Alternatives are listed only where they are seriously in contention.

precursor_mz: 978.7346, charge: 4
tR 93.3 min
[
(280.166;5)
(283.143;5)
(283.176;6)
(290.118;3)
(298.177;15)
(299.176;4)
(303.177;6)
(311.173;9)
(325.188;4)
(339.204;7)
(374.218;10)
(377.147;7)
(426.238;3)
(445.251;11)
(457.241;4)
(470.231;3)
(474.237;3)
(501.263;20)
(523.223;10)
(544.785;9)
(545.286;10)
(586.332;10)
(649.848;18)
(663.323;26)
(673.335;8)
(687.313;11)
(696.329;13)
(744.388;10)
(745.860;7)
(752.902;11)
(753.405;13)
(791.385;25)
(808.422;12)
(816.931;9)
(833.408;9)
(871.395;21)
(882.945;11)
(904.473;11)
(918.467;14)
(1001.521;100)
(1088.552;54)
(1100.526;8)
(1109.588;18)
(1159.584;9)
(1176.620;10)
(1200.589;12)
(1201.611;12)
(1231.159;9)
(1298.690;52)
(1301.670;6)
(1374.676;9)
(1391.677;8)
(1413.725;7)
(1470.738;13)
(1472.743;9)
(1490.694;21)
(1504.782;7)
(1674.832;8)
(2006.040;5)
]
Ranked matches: {"QTIAHQQQQLTNLQ(deam)MAAVTMGFGDPLSPLQSMAAQR": "70%", "QTIAHQQQQLTN(deam)LQMAAVTMGFGDPLSPLQSMAAQR": "10%", "something unlisted": "20%"}
The fragments leave the site open.
Observed mass: 3910.909 Da
Ion assignments (top candidate): 280.166 (int. PLS-H2O) | 290.118 (int. TMG) | 298.177 (int. PLS) | 303.177 (y2) | 325.188 (b3-H2O) | 339.204 (int. PLQ) | 374.218 (y3) | 377.147 (int. GFGD) | 426.238 (int. SPLQ) | 445.251 (y4) | 457.241 (int. QLTN) | 501.263 (y9++) | 544.785 (y10++) | 545.286 (y10++ isotope) | 649.848 (y12++) | 663.323 (y6) | 744.388 (b13-NH3++) | 752.902 (b13++) | 753.405 (b13++ isotope) | 791.385 (y7) | 808.422 (b14-H2O++) | 882.945 (b15++) | 904.473 (y8) | 918.467 (b16++) | 1001.521 (y9) | 1088.552 (y10) | 1159.584 (b10-NH3) | 1176.620 (b10) | 1298.690 (y12) | 1374.676 (b12-NH3) | 1391.677 (b12) | 1413.725 (y13) | 1470.738 (y14) | 1504.782 (b13) | 1674.832 (y16) | 2006.040 (b18)

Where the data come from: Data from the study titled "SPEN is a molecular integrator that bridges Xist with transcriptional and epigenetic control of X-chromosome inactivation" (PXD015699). Taxonomy: Mus musculus. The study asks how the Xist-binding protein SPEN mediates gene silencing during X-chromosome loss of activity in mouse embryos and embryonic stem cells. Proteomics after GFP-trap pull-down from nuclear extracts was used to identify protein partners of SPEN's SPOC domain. The sample: material: nuclear extract; extract: GFP-trap immunoprecipitate. Digestion was done with trypsin. The peptide ions were fragmented by HCD; the mass spectrometer was Q Exactive HF-X.